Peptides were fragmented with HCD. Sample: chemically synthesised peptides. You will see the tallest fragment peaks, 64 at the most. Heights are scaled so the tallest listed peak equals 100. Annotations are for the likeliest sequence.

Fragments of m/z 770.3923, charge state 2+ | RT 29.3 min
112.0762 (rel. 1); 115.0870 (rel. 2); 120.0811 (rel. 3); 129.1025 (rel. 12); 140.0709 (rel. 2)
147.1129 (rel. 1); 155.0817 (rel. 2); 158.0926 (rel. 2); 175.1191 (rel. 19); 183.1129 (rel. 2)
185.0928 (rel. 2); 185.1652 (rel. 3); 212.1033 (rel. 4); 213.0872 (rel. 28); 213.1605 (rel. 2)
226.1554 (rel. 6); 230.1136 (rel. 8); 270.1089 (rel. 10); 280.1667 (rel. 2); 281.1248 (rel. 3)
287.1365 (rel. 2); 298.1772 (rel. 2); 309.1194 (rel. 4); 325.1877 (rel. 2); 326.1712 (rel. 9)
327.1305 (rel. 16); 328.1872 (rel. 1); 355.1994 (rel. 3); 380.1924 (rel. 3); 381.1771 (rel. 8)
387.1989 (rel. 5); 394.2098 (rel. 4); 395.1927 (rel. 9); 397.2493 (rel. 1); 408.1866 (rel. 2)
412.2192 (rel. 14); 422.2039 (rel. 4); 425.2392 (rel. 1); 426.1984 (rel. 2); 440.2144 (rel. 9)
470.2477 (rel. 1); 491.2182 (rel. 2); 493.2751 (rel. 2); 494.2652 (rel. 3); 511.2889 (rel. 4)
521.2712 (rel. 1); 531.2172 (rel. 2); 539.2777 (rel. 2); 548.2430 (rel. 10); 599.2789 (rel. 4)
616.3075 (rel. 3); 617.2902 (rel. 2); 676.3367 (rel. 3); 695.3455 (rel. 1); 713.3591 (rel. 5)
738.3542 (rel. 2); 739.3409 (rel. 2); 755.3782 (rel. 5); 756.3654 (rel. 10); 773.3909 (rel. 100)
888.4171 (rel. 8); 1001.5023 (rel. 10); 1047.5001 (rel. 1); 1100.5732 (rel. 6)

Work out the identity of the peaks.
y1 at 175.1191, y5 at 491.2182, y6 at 548.2430, y7 at 676.3367, y8 at 773.3909, y8²⁺ at 387.1989, y9 at 888.4171, y10 at 1001.5023, y11 at 1100.5732, b3 at 212.1033, b4 at 327.1305, b5 at 440.2144, b6 at 539.2777, y1-NH3 at 158.0926, y6-NH3 at 531.2172, y8-H2O at 755.3782, y8-NH3 at 756.3654, b4-H2O at 309.1194, b5-H2O at 422.2039, b6-H2O at 521.2712, a5 at 412.2192, a6 at 511.2889, internal GP at 155.0817, internal PD-CO at 185.0928, internal LV-CO at 185.1652, internal PD at 213.0872, internal LV at 213.1605, internal PK at 226.1554, internal GPD at 270.1089, internal PDL at 326.1712, internal DLV at 328.1872, internal PDLV at 425.2392

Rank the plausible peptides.
GGPDLVLDPKGGSGDR - 0.99